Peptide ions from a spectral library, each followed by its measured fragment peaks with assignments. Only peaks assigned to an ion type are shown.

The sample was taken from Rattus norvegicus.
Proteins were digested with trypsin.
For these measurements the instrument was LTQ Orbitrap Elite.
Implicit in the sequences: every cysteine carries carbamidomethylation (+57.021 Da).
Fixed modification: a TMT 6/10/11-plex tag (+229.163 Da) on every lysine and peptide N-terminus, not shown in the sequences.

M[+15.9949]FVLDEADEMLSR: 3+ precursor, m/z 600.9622
mz:102.05 int:36 [immonium E]
mz:120.08 int:100 [immonium F]
mz:175.12 int:37 [y1]
mz:230.17 int:43 [cleaved tag]
mz:262.15 int:23 [y2]
mz:375.24 int:21 [y3]
mz:377.21 int:38 [b1]
mz:460.28 int:19 [b2-CH4SO]
mz:506.28 int:30 [y4]
mz:524.28 int:65 [b2]
mz:559.35 int:24 [b3-CH4SO]
mz:623.34 int:61 [b3]
mz:635.32 int:39 [y5]
mz:736.43 int:19 [b4]
mz:750.35 int:41 [y6]
mz:787.46 int:25 [b5-CH4SO]
mz:821.38 int:29 [y7]
How sure: 0.99

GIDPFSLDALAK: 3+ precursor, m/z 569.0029
mz:120.08 int:48 [immonium F]
mz:173.13 int:9 [int SL-CO]
mz:201.12 int:8 [int SL]
mz:229.12 int:7 [int ID]
mz:230.17 int:23 [cleaved tag]
mz:316.15 int:10 [int SLD]
mz:376.28 int:49 [y1]
mz:447.31 int:89 [y2]
mz:515.30 int:100 [b3]
mz:560.40 int:27 [y3]
mz:612.36 int:35 [b4]
mz:631.44 int:13 [y4]
mz:759.42 int:25 [b5]
mz:828.44 int:34 [b6-H2O]
mz:846.46 int:18 [b6]
How sure: 0.99

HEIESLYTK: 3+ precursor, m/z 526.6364
mz:102.05 int:24 [immonium E]
mz:110.07 int:24 [immonium H]
mz:136.08 int:79 [immonium Y]
mz:230.17 int:100 [cleaved tag]
mz:248.64 int:17 [b2 2+]
mz:305.18 int:16 [b3 2+]
mz:367.23 int:32 [b1]
mz:369.70 int:25 [b4 2+]
mz:376.28 int:64 [y1]
mz:404.21 int:32 [b5-H2O 2+]
mz:413.22 int:13 [b5 2+]
mz:459.31 int:12 [y2-H2O]
mz:477.32 int:97 [y2]
mz:496.27 int:83 [b2]
mz:609.36 int:21 [b3]
mz:622.38 int:10 [y3-H2O]
mz:640.39 int:68 [y3]
mz:738.40 int:28 [b4]
mz:807.42 int:26 [b5-H2O]
mz:825.43 int:30 [b5]
mz:840.50 int:12 [y5]
How sure: 0.99

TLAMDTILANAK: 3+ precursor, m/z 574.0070
mz:104.05 int:21 [immonium M]
mz:230.17 int:87 [cleaved tag]
mz:331.22 int:22 [b1]
mz:376.28 int:88 [y1]
mz:444.30 int:17 [b2]
mz:447.31 int:47 [y2]
mz:515.34 int:49 [b3]
mz:561.36 int:67 [y3]
mz:615.37 int:28 [y4-NH3]
mz:632.39 int:55 [y4]
mz:646.38 int:32 [b4]
mz:745.48 int:27 [y5]
mz:761.41 int:89 [b5]
mz:844.44 int:48 [b6-H2O]
mz:862.46 int:100 [b6]
How sure: 0.99